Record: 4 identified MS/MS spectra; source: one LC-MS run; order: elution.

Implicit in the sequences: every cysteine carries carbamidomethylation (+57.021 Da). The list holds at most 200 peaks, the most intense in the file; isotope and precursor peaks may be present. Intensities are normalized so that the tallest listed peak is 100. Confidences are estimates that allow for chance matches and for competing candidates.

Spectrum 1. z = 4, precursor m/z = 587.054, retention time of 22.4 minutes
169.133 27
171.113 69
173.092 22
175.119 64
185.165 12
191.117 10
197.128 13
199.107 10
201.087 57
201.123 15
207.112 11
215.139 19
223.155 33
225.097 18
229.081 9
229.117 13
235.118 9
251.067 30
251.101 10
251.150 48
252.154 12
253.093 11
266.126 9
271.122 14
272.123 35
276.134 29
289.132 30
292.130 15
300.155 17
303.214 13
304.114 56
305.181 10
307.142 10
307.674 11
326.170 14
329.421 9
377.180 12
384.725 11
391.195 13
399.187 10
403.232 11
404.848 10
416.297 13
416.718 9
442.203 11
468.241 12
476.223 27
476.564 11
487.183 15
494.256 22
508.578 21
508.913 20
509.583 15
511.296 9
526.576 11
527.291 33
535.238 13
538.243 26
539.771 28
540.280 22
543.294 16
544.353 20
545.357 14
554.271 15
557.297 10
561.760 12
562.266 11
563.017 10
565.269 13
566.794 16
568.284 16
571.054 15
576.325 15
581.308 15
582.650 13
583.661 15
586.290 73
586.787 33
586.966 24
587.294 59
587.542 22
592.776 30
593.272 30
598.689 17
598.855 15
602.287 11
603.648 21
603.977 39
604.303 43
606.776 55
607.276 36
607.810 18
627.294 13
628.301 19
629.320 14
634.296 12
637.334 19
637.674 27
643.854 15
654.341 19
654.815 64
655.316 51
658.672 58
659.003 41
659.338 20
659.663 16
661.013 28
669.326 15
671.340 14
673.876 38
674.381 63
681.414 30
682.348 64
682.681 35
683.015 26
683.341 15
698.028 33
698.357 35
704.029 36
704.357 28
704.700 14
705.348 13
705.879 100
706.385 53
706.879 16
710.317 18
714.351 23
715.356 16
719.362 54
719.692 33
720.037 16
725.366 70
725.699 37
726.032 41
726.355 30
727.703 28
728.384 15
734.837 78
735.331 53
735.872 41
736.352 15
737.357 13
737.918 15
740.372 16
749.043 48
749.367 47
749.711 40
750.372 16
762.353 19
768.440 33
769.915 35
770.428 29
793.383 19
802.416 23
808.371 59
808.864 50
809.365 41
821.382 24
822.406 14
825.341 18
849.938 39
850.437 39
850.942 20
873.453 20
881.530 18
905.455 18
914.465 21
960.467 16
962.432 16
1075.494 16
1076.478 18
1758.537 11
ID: VAEAFQCKPVEGM(ox)LSHQLKR selected as M+1
P(correct): 98%
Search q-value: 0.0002
What each peak is:
y1: 175.119
y2: 303.214
y3: 416.297
y4: 544.353
y5: 681.414
y6: 768.440
y6++: 384.725
y7: 881.530
y9++: 543.294
y10++: 607.810
y12++: 705.879
y13++: 769.915
y14++: 849.938
y16+++: 658.672
y17+++: 682.348
y18+++: 725.366
y19+++: 749.043
b2: 171.113
b3: 300.155
y9-CH4SO++: 511.296
y12-CH4SO++: 673.876
y15-NH3++: 905.455
b6-H2O: 628.301
internal AEA: 272.123
internal PVE: 326.170
y4 isotope: 545.357
y16+++ isotope: 659.003
y16+++ 2nd isotope: 659.338
y12-CH4SO++ isotope: 674.381
y17+++ isotope: 682.681
y17+++ 2nd isotope: 683.015
y12++ isotope: 706.385
y18+++ isotope: 725.699
y18+++ 2nd isotope: 726.032
y14++ isotope: 850.437
y14++ 2nd isotope: 850.942

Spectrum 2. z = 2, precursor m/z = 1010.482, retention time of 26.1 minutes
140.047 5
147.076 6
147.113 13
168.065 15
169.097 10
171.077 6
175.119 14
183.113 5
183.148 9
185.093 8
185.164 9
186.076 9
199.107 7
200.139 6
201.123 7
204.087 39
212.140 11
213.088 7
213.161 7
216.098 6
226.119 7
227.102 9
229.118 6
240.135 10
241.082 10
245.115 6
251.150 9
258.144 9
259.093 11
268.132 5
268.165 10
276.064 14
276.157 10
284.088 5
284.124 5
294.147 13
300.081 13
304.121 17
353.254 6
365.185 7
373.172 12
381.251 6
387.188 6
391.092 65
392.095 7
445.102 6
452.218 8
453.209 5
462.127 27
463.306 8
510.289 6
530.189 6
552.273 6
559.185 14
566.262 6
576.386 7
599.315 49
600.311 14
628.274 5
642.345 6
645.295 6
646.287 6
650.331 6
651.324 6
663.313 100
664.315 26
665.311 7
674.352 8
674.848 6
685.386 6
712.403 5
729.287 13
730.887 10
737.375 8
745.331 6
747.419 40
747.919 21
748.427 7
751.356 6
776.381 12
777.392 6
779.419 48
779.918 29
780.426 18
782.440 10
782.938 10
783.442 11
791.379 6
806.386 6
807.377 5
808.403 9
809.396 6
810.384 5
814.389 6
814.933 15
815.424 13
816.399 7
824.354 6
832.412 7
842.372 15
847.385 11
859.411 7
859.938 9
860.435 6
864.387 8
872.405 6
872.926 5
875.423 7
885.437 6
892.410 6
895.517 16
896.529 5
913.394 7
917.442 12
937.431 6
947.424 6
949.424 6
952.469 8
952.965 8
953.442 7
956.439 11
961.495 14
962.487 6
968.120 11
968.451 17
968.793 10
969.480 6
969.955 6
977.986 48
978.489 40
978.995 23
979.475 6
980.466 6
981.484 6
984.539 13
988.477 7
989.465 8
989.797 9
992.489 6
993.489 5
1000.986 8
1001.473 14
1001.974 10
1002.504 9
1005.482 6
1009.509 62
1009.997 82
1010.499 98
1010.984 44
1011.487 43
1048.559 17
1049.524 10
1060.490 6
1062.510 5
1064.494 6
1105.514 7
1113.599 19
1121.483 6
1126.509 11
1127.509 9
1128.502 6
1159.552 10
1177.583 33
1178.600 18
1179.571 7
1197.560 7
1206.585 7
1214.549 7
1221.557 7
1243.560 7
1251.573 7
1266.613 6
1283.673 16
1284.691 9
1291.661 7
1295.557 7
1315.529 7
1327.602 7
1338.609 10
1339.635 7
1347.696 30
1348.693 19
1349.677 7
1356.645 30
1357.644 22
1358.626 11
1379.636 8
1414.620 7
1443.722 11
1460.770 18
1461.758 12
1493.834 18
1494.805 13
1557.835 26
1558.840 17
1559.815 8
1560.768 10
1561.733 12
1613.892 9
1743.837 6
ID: DCDAPLGIESGKIPNSAM(ox)K selected as M+1
P(correct): 99%
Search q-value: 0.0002
What each peak is:
y1: 147.113
y2: 294.147
y3: 365.185
y4: 452.218
y5: 566.262
y6: 663.313
y10: 1048.559
y11: 1177.583
y13: 1347.696
y13++: 674.352
y14: 1460.770
y14++: 730.887
y15: 1557.835
y15++: 779.419
y16++: 814.933
y18++: 952.469
b2: 276.064
b3: 391.092
b4: 462.127
b5: 559.185
b7: 729.287
b8: 842.372
b12: 1243.560
b13: 1356.645
y6-CH4SO: 599.315
y6-H2O: 645.295
y6-NH3: 646.287
y7-CH4SO: 712.403
y15-CH4SO: 1493.834
y15-CH4SO++: 747.419
y16-CH4SO++: 782.938
b8-H2O: 824.354
b13-NH3: 1339.635
precursor-CH4SO++: 977.986
precursor-H2O++: 1000.986
precursor-NH3++: 1001.473
internal PLG: 268.165
internal DAP: 284.124
internal PLGI: 381.251
internal GIES: 387.188
internal PLGIE: 510.289
b3 isotope: 392.095
y6 isotope: 664.315
y13++ isotope: 674.848
y15-CH4SO++ isotope: 747.919
y15-CH4SO++ 2nd isotope: 748.427
y15++ isotope: 779.918
y15++ 2nd isotope: 780.426
y16-CH4SO++ isotope: 783.442
y18++ isotope: 952.965
precursor-CH4SO++ isotope: 978.489
precursor-CH4SO++ 2nd isotope: 978.995
precursor-NH3++ isotope: 1001.974
y13 isotope: 1348.693
b13 isotope: 1357.644
y15 isotope: 1558.840

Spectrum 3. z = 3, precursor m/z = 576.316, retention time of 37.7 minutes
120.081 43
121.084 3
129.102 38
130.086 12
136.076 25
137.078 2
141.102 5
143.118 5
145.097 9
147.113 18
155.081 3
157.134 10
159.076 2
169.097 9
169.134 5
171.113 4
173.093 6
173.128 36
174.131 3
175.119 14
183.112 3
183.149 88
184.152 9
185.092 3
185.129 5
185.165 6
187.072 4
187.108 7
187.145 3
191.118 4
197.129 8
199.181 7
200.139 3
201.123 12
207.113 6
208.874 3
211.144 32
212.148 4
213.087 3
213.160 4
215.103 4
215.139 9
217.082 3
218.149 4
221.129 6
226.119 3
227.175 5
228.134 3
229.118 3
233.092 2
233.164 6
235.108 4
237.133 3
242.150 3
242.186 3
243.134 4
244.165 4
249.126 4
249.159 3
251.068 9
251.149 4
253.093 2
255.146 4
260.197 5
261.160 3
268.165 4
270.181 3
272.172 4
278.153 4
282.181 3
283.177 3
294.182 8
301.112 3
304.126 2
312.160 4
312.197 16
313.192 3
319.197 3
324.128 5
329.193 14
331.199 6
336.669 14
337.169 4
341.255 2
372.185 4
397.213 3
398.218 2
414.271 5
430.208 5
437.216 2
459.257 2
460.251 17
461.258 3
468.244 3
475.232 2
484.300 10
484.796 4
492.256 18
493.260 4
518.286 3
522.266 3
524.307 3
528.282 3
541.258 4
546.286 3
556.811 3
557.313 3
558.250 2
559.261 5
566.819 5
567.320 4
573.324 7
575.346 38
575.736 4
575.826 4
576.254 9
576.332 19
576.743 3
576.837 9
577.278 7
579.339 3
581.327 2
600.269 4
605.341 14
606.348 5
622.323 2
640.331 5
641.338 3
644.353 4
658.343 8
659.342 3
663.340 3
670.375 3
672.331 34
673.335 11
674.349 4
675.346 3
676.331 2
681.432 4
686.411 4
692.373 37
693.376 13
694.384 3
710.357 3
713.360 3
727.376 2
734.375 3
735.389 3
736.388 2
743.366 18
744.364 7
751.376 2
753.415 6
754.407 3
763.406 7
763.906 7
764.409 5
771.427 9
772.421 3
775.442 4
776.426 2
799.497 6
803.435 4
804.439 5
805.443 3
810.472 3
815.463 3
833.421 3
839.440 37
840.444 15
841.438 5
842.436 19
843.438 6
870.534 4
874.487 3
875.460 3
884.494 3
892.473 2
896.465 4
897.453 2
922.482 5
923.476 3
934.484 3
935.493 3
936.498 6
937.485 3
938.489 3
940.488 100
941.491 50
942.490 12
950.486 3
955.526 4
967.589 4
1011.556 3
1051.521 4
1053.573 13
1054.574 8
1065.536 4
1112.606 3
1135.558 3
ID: TASELGVLIVAPDTSPR selected as M+1
P(correct): 99%
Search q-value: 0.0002
What each peak is:
y1: 175.119
y2: 272.172
y4: 460.251
y6: 672.331
y6++: 336.669
y7: 743.366
y7++: 372.185
y8: 842.436
y9: 955.526
b2: 173.093
b7: 658.343
b8: 771.427
y2-NH3: 255.146
y5-NH3: 558.250
y16-NH3++: 804.439
b2-H2O: 155.081
b6-H2O: 541.258
b7-H2O: 640.331
b8-H2O: 753.415
a2: 145.097
y6++ isotope: 337.169
y4 isotope: 461.258
b7-H2O isotope: 641.338
b7 isotope: 659.342
y6 isotope: 673.335
y7 isotope: 744.364
y8 isotope: 843.438

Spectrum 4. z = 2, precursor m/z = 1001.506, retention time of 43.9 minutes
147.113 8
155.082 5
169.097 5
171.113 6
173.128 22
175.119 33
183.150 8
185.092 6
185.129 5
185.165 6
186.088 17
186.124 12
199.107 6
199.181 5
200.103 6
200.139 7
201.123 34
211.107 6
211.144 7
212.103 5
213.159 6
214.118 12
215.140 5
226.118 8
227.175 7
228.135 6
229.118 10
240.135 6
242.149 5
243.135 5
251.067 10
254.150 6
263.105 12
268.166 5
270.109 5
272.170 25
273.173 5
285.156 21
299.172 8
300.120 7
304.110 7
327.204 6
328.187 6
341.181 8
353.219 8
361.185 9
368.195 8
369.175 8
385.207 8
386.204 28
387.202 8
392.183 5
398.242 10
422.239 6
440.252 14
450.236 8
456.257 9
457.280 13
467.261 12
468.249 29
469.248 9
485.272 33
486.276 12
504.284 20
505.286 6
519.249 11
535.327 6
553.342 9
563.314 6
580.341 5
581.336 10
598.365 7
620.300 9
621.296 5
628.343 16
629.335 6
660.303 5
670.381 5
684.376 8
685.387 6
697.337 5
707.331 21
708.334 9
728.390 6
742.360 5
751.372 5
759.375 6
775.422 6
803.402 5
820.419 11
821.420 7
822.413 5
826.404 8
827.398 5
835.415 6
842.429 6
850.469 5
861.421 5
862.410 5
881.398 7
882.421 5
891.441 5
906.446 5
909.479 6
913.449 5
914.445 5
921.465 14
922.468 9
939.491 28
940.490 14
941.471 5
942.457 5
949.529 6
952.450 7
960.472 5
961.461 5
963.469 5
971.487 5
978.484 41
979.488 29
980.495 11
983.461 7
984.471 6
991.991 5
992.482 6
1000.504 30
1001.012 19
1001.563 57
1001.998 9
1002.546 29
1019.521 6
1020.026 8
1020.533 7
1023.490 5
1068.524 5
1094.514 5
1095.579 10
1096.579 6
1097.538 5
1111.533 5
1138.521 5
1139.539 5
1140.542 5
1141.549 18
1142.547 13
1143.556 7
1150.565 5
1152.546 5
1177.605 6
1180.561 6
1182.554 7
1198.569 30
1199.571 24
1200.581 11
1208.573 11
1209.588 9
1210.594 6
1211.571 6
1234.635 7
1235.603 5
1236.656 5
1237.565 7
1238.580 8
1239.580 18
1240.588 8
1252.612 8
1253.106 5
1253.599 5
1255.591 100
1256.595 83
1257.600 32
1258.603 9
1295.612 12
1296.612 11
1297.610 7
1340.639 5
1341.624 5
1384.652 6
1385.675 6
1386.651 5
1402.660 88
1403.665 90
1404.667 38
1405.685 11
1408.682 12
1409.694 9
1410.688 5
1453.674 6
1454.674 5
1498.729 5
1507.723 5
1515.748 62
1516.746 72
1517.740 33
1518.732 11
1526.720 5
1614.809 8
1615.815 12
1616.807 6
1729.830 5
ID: SLANVLFGGYGTLSTGTGER selected as M+2
P(correct): 99%
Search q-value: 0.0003
What each peak is:
y1: 175.119
y3: 361.185
y5: 519.249
y6: 620.300
y7: 707.331
y8: 820.419
y9: 921.465
y10: 978.484
y11: 1141.549
y12: 1198.569
y13: 1255.591
y14: 1402.660
y15: 1515.748
y16: 1614.809
b2: 201.123
b4: 386.204
b5: 485.272
y10-H2O: 960.472
y10-NH3: 961.461
y12-H2O: 1180.561
y14-H2O: 1384.652
y15-NH3: 1498.729
y18-H2O++: 891.441
b3-H2O: 254.150
b4-H2O: 368.195
b4-NH3: 369.175
b5-H2O: 467.261
b5-NH3: 468.249
b6-H2O: 580.341
a2: 173.128
a5: 457.280
precursor-NH3++: 991.991
precursor++: 1000.504
internal LA: 185.129
internal VL-CO: 185.165
internal AN: 186.088
internal NV-CO: 186.124
internal VL: 213.159
internal NV: 214.118
internal TL: 215.140
internal ANV: 285.156
internal LAN: 299.172
internal NVL: 327.204
internal LANV: 398.242
b5-NH3 isotope: 469.248
b5 isotope: 486.276
y7 isotope: 708.334
y8 isotope: 821.420
y9 isotope: 922.468
y10 isotope: 979.488
y10 2nd isotope: 980.495
precursor++ isotope: 1001.012
y11 isotope: 1142.547
y11 2nd isotope: 1143.556
y12 isotope: 1199.571
y12 2nd isotope: 1200.581
y13 isotope: 1256.595
y13 2nd isotope: 1257.600
y13 3rd isotope: 1258.603
y14 isotope: 1403.665
y14 2nd isotope: 1404.667
y15 isotope: 1516.746
y15 2nd isotope: 1517.740
y15 3rd isotope: 1518.732
y16 isotope: 1615.815
y16 2nd isotope: 1616.807

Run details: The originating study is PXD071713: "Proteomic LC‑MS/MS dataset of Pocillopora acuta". Sample species: Pocillopora acuta. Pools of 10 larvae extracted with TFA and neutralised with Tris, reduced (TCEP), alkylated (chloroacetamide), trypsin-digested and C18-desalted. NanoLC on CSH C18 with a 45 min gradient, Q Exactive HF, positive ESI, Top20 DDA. Recorded for this sample: material: whole larvae (pool of 10); time: planula larva. Digestion was done with trypsin. Fragmentation was carried out by HCD, with Q Exactive HF as the instrument.